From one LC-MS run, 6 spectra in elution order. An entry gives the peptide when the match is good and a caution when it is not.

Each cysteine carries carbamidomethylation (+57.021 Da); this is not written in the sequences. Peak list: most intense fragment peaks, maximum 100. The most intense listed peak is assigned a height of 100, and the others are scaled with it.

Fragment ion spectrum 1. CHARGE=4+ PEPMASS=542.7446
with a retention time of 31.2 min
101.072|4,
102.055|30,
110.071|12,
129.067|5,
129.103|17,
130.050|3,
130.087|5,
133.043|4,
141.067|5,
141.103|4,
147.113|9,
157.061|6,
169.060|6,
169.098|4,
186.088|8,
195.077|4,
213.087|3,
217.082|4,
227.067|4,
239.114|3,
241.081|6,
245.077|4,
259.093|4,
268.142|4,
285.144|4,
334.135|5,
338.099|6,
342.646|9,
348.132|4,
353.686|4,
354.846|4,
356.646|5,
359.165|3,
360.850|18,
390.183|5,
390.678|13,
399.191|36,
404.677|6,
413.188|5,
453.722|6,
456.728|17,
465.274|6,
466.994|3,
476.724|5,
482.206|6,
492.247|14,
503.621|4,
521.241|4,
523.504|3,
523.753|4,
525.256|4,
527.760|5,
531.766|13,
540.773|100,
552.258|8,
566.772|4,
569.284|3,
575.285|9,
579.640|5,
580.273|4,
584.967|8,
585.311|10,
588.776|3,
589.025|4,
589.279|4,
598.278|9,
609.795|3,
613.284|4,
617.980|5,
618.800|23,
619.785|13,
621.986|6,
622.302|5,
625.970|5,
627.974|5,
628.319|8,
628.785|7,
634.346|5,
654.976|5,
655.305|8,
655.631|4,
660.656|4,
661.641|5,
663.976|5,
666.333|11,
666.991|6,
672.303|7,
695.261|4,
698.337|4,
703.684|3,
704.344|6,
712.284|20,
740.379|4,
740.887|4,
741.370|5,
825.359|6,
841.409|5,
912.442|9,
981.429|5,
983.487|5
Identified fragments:
m/z 147.113: y1
m/z 598.278: y5
m/z 841.409: y7
m/z 912.442: y8
m/z 456.728: y8++
m/z 983.487: y9
m/z 492.247: y9++
m/z 628.785: y11++
m/z 672.303: y12++
m/z 186.088: b2
m/z 552.258: b5
m/z 712.284: b6
m/z 356.646: b6++
m/z 413.188: b7++
m/z 129.103: y1-H2O
m/z 130.087: y1-NH3
m/z 619.785: y11-H2O++
m/z 169.060: b2-NH3
m/z 695.261: b6-NH3
m/z 348.132: b6-NH3++
m/z 404.677: b7-NH3++
m/z 101.072: Q immonium
m/z 110.071: H immonium
m/z 133.043: C(cam) immonium
Suggested sequence: ANTHQCLSCP[Oxidation]AASRPGCHK (confidence 60%)
Precursor neutral mass: 2166.949 Da

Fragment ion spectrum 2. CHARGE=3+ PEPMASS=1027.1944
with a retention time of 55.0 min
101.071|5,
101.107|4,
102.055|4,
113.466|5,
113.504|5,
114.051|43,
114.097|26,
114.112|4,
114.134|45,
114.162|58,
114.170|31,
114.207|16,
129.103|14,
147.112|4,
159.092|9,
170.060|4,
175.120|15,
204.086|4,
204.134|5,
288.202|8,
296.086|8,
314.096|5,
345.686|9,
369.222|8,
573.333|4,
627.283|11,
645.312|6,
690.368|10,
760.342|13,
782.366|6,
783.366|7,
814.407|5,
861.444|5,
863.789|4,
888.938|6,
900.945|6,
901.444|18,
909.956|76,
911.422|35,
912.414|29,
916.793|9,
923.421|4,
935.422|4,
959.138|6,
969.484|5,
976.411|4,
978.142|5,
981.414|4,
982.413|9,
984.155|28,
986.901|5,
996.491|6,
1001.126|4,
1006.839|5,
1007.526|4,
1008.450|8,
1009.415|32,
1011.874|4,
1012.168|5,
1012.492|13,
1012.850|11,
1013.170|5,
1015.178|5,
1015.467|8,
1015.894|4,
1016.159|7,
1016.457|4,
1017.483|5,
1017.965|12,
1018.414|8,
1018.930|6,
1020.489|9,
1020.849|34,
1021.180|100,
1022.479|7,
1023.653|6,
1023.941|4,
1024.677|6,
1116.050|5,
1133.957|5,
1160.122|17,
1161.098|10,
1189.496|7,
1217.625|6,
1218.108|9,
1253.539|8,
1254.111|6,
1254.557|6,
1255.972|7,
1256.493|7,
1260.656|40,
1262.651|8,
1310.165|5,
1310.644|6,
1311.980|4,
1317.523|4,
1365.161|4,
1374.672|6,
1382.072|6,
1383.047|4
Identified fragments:
m/z 147.112: y1
m/z 204.134: y2
m/z 573.333: y5
m/z 1260.656: y11
m/z 1160.122: y20++
m/z 1217.625: y21++
m/z 645.312: b5
m/z 760.342: b6
m/z 909.956: b15++
m/z 1310.165: b22++
m/z 129.103: y1-H2O
m/z 900.945: b15-H2O++
m/z 901.444: b15-NH3++
m/z 1365.161: b23-H2O++
m/z 1020.849: prec-H2O+++
m/z 1021.180: prec-NH3+++
m/z 101.071: Q immonium
m/z 101.107: K immonium
m/z 102.055: E immonium
Suggested sequence: CTLNRN[Deamidated]ALRRPSYTNGPQEIYIQQGK selected as M+1 (confidence 25%); CTLNRN[Deamidated]ALRRPSYTN[Deamidated]GPQEIYIQQGK (confidence 15%)
Precursor neutral mass: 3078.561 Da (M+1 peak)

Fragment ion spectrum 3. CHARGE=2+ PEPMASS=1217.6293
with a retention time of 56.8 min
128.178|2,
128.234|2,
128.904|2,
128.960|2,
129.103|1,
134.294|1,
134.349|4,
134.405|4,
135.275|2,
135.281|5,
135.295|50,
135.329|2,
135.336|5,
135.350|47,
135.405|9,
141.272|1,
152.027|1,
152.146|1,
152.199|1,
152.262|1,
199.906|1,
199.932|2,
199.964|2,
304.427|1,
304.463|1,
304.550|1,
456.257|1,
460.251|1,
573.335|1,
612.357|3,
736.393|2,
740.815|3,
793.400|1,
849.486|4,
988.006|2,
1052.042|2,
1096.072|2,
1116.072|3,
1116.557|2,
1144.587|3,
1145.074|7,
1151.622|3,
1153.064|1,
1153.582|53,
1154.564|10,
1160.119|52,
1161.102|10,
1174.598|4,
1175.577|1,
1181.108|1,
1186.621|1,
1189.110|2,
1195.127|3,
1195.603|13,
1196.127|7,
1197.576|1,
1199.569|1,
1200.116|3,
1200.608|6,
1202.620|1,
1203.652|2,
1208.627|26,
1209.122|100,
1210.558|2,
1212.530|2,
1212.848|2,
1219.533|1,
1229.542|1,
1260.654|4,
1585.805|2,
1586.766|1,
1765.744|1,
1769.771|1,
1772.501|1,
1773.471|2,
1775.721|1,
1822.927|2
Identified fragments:
m/z 460.251: y4
m/z 573.335: y5
m/z 736.393: y6
m/z 849.486: y7
m/z 1203.652: y10
m/z 1260.654: y11
m/z 1822.927: y16
m/z 1160.119: y20++
m/z 456.257: b4
m/z 612.357: b5
m/z 1174.598: b10
m/z 793.400: b14++
m/z 988.006: b17++
m/z 1052.042: b18++
m/z 1116.072: b19++
m/z 1144.587: b20++
m/z 129.103: y1-H2O
m/z 1186.621: y10-NH3
m/z 1151.622: y20-NH3++
m/z 1208.627: prec-H2O++
m/z 1209.122: prec-NH3++
Suggested sequence: N[Deamidated]ALRRPSYTNGPQEIYIQQGK (confidence 75%)
Precursor neutral mass: 2433.244 Da

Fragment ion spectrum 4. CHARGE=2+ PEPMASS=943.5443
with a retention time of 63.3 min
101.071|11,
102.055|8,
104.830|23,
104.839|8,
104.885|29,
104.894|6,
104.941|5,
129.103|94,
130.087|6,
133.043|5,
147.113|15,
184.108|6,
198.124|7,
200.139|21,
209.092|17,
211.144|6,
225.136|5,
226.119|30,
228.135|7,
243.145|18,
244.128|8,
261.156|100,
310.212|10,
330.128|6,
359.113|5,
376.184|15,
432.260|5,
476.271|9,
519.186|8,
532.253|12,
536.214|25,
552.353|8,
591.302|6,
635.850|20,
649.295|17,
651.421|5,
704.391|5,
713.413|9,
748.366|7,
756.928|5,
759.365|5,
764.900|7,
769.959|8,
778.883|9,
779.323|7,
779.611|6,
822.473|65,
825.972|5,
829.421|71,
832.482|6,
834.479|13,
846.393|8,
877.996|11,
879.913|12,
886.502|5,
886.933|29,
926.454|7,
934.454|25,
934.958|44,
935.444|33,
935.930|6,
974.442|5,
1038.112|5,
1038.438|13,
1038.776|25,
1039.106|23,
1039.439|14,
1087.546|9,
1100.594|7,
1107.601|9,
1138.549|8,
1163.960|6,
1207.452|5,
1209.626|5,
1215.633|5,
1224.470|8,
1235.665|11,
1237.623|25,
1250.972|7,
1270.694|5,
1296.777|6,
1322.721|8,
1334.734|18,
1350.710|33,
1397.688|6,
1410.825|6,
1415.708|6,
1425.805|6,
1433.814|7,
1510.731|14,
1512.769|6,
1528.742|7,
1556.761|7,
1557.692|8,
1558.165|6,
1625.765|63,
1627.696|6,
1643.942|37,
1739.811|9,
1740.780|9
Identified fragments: no ion series assigned
Suggested sequence: no reliable match
Precursor neutral mass: 1885.074 Da

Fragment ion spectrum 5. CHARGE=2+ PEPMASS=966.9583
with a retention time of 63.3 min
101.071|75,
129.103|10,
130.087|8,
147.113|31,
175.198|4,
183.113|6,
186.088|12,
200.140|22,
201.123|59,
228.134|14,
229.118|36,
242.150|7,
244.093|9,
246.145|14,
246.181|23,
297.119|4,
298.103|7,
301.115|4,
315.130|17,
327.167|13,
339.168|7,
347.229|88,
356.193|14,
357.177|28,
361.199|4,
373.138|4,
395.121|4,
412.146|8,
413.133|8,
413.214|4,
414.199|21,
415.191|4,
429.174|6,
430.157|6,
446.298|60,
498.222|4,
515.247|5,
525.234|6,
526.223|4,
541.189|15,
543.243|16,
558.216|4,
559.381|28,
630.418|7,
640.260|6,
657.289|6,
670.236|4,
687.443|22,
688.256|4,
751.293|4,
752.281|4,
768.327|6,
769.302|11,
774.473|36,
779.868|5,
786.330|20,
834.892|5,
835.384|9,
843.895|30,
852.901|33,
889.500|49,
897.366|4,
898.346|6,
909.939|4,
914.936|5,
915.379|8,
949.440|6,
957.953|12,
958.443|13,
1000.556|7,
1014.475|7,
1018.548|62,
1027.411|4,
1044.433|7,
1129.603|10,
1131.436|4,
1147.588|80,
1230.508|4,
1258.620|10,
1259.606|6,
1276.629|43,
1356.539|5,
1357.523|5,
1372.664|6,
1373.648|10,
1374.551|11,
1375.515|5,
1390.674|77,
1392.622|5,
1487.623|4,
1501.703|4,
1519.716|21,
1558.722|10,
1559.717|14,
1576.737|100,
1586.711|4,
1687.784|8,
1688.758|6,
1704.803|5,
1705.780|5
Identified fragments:
m/z 147.113: y1
m/z 246.181: y2
m/z 347.229: y3
m/z 446.298: y4
m/z 559.381: y5
m/z 630.418: y6
m/z 687.443: y7
m/z 774.473: y8
m/z 889.500: y9
m/z 1018.548: y10
m/z 1147.588: y11
m/z 1276.629: y12
m/z 1390.674: y13
m/z 1519.716: y14
m/z 1576.737: y15
m/z 1704.803: y16
m/z 852.901: y16++
m/z 229.118: b2
m/z 357.177: b3
m/z 414.199: b4
m/z 543.243: b5
m/z 657.289: b6
m/z 786.330: b7
m/z 915.379: b8
m/z 1487.623: b14
m/z 129.103: y1-H2O
m/z 130.087: y1-NH3
m/z 1258.620: y12-H2O
m/z 1259.606: y12-NH3
m/z 1372.664: y13-H2O
m/z 1373.648: y13-NH3
m/z 1501.703: y14-H2O
m/z 1558.722: y15-H2O
m/z 1559.717: y15-NH3
m/z 779.868: y15-H2O++
m/z 1687.784: y16-NH3
m/z 843.895: y16-H2O++
m/z 339.168: b3-H2O
m/z 525.234: b5-H2O
m/z 640.260: b6-NH3
m/z 769.302: b7-NH3
m/z 897.366: b8-H2O
m/z 898.346: b8-NH3
m/z 201.123: a2
m/z 515.247: a5
m/z 957.953: prec-H2O++
m/z 958.443: prec-NH3++
m/z 186.088: internal QG
m/z 242.150: internal LQ
m/z 244.093: internal EN
m/z 297.119: internal QGE-H2O
m/z 301.115: internal GEN
m/z 315.130: internal QGE
m/z 373.138: internal ENE
m/z 429.174: internal QGEN
m/z 430.157: internal GENE
m/z 101.071: Q immonium
Suggested sequence: N[Deamidated]LQGENEEEDSGAIVTVK (confidence 85%); NLQ[Deamidated]GENEEEDSGAIVTVK (confidence 10%)
Localization is not certain.
Mods: deamidation on N1 | Formula: C79H129N21O35 | Explained intensity: 82% | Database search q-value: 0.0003 | Precursor neutral mass: 1931.902 Da

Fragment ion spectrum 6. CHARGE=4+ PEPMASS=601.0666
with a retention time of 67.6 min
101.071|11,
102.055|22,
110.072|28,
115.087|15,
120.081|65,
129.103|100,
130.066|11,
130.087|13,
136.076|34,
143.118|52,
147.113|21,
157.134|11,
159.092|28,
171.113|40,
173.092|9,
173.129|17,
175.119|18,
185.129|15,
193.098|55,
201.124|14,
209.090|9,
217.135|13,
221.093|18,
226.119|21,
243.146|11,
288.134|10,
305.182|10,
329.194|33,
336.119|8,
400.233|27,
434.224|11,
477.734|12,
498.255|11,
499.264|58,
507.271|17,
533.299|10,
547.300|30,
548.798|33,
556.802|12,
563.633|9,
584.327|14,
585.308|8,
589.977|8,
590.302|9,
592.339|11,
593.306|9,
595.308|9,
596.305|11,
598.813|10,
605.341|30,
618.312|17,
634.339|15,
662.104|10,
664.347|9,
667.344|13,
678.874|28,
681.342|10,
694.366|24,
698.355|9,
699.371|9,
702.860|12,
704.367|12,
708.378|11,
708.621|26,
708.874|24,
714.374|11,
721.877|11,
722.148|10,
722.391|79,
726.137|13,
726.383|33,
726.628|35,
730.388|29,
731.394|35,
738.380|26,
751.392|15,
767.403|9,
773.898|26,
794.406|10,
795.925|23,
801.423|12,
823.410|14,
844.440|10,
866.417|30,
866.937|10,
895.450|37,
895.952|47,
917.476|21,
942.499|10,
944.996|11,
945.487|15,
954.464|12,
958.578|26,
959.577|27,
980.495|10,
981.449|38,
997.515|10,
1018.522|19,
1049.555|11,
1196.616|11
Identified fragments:
m/z 175.119: y1
m/z 997.515: y8
m/z 499.264: y8++
m/z 548.798: y9++
m/z 605.341: y10++
m/z 678.874: y11++
m/z 722.391: y12++
m/z 795.925: y13++
m/z 698.355: b6
m/z 751.392: b13++
m/z 980.495: y8-NH3
m/z 101.071: a1
m/z 102.055: E immonium
m/z 120.081: F immonium
Suggested sequence: QVKNNNP[Oxidation]FSFLVPPQESQRR (confidence 40%)
Precursor neutral mass: 2400.237 Da

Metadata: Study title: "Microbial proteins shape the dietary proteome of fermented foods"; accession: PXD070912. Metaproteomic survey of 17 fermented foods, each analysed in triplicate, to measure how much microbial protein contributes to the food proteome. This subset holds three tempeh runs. Sample conditions: material: tempeh; extract: SDS lysate, S-Trap tryptic peptides. Proteins were digested with trypsin. Acquisition details: instrument Orbitrap Exploris 480, fragmentation HCD.